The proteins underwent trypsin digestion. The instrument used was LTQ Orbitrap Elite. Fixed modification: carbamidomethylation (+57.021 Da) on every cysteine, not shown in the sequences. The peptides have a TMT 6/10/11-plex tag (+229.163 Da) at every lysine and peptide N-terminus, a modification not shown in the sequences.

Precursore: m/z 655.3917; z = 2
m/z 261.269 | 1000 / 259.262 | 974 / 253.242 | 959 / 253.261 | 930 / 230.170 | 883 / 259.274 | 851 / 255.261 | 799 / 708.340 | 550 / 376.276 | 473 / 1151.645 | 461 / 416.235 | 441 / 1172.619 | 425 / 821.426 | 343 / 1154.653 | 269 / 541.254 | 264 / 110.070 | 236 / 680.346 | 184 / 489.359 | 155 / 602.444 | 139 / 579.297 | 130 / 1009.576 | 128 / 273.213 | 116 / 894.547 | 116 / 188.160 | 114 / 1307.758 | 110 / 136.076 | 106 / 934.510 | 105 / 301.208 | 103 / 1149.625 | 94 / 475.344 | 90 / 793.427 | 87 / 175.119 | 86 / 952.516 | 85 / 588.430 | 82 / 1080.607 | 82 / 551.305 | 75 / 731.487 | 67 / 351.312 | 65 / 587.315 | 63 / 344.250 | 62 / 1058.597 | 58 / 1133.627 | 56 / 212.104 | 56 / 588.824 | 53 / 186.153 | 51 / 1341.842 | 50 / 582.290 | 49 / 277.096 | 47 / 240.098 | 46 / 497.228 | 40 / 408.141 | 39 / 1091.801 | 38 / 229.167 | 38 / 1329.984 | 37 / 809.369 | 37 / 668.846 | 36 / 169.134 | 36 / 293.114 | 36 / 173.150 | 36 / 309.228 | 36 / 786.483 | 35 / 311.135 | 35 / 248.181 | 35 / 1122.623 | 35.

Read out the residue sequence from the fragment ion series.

A neutral mass of 1308.769 Da follows from the precursor at m/z 655.3917 with charge 2+.

y series, C-terminal residue first, counted from water plus a proton (19.018):
y1 376.276: +357.258 = K(+229.16)
y2 489.359: +113.083 = L/I
y3 602.444: +113.085 = L/I
y4 731.487: +129.043 = E
y5 894.547: +163.060 = Y
y6 1009.576: +115.029 = D
Remainder from the last y ion to MH+: 300.20 = A with the terminal +229.16

b series read N-terminus first; origin at a proton (1.007):
b1 301.208: +300.201 = A with the terminal +229.16
b2 416.235: +115.027 = D
b3 579.297: +163.062 = Y
b4 708.340: +129.043 = E
b5 821.426: +113.086 = L/I
b6 934.510: +113.084 = L/I
The gap from the last b ion to the whole peptide (MH+, less water) is 357.26, which corresponds to K(+229.16)

The peptide ADYELLK is the match, with a theoretical mass of 1308.769 Da. Caveat: nothing in these steps tells L from I.

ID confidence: very strong, 99%
Marked peaks: 136.076: imm. Y | 230.170: intact tag | 273.213: a1 | 301.208: b1 | 376.276: y1 | 408.141: int. DYE | 416.235: b2 | 489.359: y2 | 551.305: a3 | 579.297: b3 | 602.444: y3 | 680.346: a4 | 708.340: b4 | 731.487: y4 | 793.427: a5 | 821.426: b5 | 894.547: y5 | 934.510: b6 | 1009.576: y6